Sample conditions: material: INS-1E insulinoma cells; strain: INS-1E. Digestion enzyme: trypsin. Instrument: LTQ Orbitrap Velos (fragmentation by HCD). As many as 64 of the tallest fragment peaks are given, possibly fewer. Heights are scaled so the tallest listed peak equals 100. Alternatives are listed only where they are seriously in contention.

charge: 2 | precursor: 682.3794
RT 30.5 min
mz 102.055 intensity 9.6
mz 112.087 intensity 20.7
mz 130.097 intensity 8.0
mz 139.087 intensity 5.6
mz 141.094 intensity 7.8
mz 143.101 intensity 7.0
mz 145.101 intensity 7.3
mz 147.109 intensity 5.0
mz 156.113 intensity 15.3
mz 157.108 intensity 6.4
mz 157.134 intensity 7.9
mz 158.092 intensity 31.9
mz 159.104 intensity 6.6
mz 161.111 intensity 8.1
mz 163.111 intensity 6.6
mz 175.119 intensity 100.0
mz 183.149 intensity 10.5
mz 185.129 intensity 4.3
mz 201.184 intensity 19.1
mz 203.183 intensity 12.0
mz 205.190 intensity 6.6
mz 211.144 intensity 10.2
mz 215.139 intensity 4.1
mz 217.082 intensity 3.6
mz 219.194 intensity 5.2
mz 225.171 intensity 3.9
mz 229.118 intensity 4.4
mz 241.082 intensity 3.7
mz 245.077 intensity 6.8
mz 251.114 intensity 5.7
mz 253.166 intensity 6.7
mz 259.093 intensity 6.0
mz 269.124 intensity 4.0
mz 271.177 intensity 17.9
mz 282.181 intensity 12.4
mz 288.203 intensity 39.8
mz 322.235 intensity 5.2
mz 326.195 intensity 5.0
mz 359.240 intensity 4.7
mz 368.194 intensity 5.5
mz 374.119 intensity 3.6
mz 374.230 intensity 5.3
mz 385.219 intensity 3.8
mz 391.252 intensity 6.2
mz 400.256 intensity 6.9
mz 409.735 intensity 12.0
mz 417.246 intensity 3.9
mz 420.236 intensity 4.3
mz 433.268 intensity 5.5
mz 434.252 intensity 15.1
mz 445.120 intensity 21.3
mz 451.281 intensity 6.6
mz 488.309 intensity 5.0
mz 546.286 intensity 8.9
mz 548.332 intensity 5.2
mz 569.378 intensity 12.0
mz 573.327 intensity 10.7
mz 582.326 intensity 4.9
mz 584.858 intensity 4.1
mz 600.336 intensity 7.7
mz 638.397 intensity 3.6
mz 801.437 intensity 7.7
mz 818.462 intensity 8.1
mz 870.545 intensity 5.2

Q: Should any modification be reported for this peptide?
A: Yes, the peptide carries an iTRAQ 8-plex tag on the N-terminus.

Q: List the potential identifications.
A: (+304.21)-ERLDEELR (confidence 0.99)

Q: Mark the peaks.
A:
y1: 175.119
y2: 288.203
y3: 417.246
y4: 546.286
b1: 434.252
b4: 818.462
b4++: 409.735
y1-H2O: 157.108
y1-NH3: 158.092
y2-NH3: 271.177
b2-NH3: 573.327
b4-NH3: 801.437
internal DE-CO: 217.082
internal LD: 229.118
internal EE-H2O: 241.082
internal DE: 245.077
internal EE: 259.093
internal DEE: 374.119
internal RLD: 385.219
E immonium: 102.055
R-NH3 immonium: 112.087

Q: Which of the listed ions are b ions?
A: b1 and b4.

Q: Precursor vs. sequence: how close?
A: The theoretical m/z is 682.3778, which gives an error of +2.4 ppm.